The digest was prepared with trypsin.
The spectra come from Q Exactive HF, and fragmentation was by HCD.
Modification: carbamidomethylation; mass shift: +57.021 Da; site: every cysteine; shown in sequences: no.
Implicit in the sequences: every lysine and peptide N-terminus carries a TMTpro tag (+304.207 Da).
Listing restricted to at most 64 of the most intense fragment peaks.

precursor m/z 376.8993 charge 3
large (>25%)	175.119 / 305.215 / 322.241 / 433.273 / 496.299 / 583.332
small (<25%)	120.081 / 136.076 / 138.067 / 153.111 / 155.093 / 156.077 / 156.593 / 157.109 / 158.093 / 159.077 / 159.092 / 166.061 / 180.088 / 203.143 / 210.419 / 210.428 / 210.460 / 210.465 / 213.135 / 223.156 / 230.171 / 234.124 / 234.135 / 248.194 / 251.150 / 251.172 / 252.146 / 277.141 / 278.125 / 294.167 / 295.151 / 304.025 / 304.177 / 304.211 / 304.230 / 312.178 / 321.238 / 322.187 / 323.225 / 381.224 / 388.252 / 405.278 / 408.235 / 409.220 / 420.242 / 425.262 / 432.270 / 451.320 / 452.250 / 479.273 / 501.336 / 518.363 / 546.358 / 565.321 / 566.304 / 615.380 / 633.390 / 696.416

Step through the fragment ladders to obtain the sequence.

The 3+ precursor ion, m/z 376.8993, has neutral mass 1127.676 Da.

y ions, from the C-terminus, starting at water plus a proton (19.018):
y1 175.119: +156.101 = R
y2 312.178: +137.059 = H
y3 425.262: +113.084 = L/I
y4 496.299: +71.037 = A
y5 583.332: +87.033 = S
y6 696.416: +113.084 = L/I
Difference between MH+ and the last y ion: 432.27 = Q with the terminal +304.21

b ladder (N-terminus first), start = proton (1.007):
b1 433.273: +432.266 = Q with the terminal +304.21
b2 546.358: +113.085 = L/I
b3 633.390: +87.032 = S

The peptide comes out as QLSALHR, calculated mass 1127.674 Da. Caveat: nothing in these steps tells L from I.

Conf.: confident, 99%
What each peak is: 156.593 y2(2+), 157.109 y1-H2O, 158.093 y1-NH3, 159.077 int. SA, 175.119 y1, 213.135 y3(2+), 223.156 int. LH-CO, 251.150 int. LH, 294.167 y2-H2O, 295.151 y2-NH3, 305.215 cleaved tag, 312.178 y2, 322.187 int. ALH, 405.278 a1, 408.235 y3-NH3, 409.220 int. SALH, 425.262 y3, 433.273 b1, 479.273 y4-NH3, 496.299 y4, 518.363 a2, 546.358 b2, 565.321 y5-H2O, 566.304 y5-NH3, 583.332 y5, 615.380 b3-H2O, 633.390 b3, 696.416 y6